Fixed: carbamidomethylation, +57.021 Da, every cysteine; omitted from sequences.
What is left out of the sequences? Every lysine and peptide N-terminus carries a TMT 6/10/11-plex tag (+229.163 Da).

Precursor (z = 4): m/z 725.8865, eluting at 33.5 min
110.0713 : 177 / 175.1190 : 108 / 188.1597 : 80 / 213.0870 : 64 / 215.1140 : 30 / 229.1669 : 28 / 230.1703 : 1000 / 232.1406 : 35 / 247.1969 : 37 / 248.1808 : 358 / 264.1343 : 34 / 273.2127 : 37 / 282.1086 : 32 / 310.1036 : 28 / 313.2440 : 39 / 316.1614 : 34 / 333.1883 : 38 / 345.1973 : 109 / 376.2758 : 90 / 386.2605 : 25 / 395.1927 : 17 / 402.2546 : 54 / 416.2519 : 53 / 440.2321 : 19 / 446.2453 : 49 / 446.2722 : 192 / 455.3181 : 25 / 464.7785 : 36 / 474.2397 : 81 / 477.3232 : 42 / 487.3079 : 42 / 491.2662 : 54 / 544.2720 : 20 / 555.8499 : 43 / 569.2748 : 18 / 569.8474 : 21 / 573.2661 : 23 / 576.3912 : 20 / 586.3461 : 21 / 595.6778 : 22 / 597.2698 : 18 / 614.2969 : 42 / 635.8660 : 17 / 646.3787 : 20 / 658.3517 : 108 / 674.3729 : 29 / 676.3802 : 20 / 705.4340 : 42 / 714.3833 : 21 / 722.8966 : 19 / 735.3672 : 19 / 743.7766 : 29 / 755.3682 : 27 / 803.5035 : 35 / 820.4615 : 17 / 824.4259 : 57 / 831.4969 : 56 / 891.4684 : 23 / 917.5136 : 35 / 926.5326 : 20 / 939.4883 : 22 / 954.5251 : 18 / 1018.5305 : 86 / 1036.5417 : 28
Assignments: 175.1190 y1, 232.1406 y2, 333.1883 y3, 446.2722 y4, 658.3517 y6, 345.1973 b1, 474.2397 b2, 831.4969 b3, 416.2519 b3²⁺, 464.7785 b4²⁺, 569.8474 b6²⁺, 714.3833 b8²⁺, 595.6778 b9³⁺, 215.1140 y2-NH3, 316.1614 y3-NH3, 544.2720 y5-NH3, 824.4259 y8-H3PO4, 1018.5305 y10-H3PO4, 446.2453 a2, 803.5035 a3, 597.2698 int. PPLCE, 954.5251 int. PPLCEK, 230.1703 cleaved tag
First choice: DEKPPLCEKPPPS(ph)PDITGR
ID confidence: 99%
Modifications: phosphorylation on S13; Elemental formula: C116[13C]12H210N28[15N]3O40PS; Mass error: +1.6 ppm; Cleavages seen: 12 of 18; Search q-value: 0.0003; Protein match: Centrosomal protein of 89 kDa (CEP89, Q96ST8); Location: 209-227; Organism: Homo sapiens; Observed mass: 2899.517 Da

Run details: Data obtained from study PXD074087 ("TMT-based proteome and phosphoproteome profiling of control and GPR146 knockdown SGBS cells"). The biological material was derived from Homo sapiens. Sample details: strain: SGBS; material: preadipocyte cells; extract: TiO2-enriched phosphopeptides; multiplexed conditions: control and GPR146 knockdown, 3 replicates each. The peptides come from proteins digested with trypsin. Spectra from Orbitrap Fusion Lumos, fragmentation method HCD.